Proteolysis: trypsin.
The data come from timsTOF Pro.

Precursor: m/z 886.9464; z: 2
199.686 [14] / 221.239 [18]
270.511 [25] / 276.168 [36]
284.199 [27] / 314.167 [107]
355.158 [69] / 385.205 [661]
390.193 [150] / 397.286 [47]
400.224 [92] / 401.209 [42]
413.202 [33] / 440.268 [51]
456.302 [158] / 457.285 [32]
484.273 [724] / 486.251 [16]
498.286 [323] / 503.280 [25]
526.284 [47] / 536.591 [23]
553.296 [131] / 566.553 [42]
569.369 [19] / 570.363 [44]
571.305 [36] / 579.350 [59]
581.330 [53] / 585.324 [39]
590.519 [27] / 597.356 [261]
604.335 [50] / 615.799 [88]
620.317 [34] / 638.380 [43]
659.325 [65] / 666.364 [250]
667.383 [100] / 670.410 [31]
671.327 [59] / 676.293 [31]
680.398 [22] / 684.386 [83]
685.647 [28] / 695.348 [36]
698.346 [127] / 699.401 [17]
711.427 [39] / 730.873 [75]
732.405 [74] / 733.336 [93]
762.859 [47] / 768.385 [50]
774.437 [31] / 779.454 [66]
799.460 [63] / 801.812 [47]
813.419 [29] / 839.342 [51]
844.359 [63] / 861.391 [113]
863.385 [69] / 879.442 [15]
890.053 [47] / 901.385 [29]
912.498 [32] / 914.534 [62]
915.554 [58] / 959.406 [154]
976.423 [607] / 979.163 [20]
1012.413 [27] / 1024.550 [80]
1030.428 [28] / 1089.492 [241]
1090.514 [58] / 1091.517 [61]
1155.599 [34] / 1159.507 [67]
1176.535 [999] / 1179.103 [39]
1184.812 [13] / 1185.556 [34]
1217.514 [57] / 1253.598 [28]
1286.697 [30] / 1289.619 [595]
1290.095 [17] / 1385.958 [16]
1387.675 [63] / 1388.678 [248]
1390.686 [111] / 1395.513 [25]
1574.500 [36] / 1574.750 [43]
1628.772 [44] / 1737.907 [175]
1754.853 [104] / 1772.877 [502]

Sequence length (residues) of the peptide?
Residue count: 16.

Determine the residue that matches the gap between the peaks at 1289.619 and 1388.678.
The gap comes to 99.059. The residue that fits is valine (V), residue mass 99.068.

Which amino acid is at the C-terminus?
It is lysine (K).

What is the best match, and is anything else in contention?
VVDAVLSLDQDDLNEK
How sure: confident

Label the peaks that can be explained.
y3 390.193
y4 503.280
y6 733.336
y7 861.391
y8 976.423
y9 1089.492
y10 1176.535
y11 1289.619
y12 1388.678
y14 1574.750
b3 314.167
b4 385.205
b5 484.273
b6 597.356
b7 684.386
b9 912.498
b11 1155.599
y4-NH3 486.251
y7-NH3 844.359
y8-NH3 959.406
y10-NH3 1159.507
b6-H2O 579.350
b8-H2O 779.454
b12-NH3 1253.598
precursor 1772.877

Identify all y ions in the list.
y3, y4, y6, y7, y8, y9, y10, y11, y12 and y14.